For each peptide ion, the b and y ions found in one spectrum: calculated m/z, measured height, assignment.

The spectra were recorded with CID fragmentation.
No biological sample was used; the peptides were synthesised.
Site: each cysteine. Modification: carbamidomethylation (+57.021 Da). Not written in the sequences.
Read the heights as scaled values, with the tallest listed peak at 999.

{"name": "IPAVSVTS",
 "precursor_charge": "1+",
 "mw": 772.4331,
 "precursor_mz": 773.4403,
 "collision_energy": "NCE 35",
 "peaks": [[282.1812, 110, "b3"], [306.1660, 10, "y3"], [381.2496, 310, "b4"], [393.1980, 10, "y4"], [468.2816, 230, "b5"], [492.2664, 80, "y5"], [563.3035, 20, "y6"], [567.3501, 999, "b6"], [660.3563, 220, "y7"], [668.3978, 589, "b7"]]}

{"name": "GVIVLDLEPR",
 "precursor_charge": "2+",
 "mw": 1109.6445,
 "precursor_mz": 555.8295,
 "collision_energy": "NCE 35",
 "peaks": [[175.1190, 30, "y1"], [270.1812, 400, "b3"], [272.1717, 739, "y2"], [315.1663, 20, "y5++"], [369.2496, 430, "b4"], [371.7083, 40, "y6++"], [401.2143, 559, "y3"], [421.2425, 140, "y7++"], [477.7846, 859, "y8++"], [482.3337, 889, "b5"], [514.2984, 340, "y4"], [527.3188, 230, "y9++"], [597.3607, 210, "b6"], [629.3253, 999, "y5"], [710.4447, 589, "b7"], [742.4094, 999, "y6"], [839.4873, 569, "b8"], [841.4778, 569, "y7"], [936.5400, 30, "b9"], [954.5618, 100, "y8"]]}

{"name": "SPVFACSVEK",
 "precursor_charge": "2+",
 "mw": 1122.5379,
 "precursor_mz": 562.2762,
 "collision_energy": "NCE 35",
 "peaks": [[185.0921, 70, "b2"], [276.1554, 30, "y2"], [284.1605, 260, "b3"], [375.2238, 30, "y3"], [420.6996, 20, "y7++"], [431.2289, 200, "b4"], [462.2558, 80, "y4"], [470.2339, 250, "y8++"], [502.2660, 120, "b5"], [518.7603, 270, "y9++"], [622.2865, 280, "y5"], [662.2966, 40, "b6"], [693.3236, 769, "y6"], [749.3287, 10, "b7"], [840.3920, 999, "y7"], [848.3971, 30, "b8"], [939.4604, 280, "y8"], [977.4397, 70, "b9"]]}

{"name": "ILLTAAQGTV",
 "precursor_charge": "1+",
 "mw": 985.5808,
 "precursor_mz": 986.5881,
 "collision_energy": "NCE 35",
 "peaks": [[340.2595, 15, "b3"], [404.2140, 103, "y4"], [441.3072, 44, "b4"], [475.2511, 176, "y5"], [512.3442, 206, "b5"], [546.2882, 132, "y6"], [583.3813, 411, "b6"], [647.3359, 220, "y7"], [711.4399, 999, "b7"], [760.4199, 279, "y8"], [768.4614, 573, "b8"], [869.5091, 925, "b9"]]}

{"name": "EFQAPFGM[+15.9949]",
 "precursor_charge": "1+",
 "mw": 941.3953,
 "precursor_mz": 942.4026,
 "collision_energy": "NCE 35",
 "peaks": [[370.1431, 30, "y3"], [467.1959, 999, "y4"], [476.2140, 10, "b4"], [538.2330, 250, "y5"], [666.2916, 90, "y6"], [720.3351, 50, "b6"], [777.3566, 100, "b7"]]}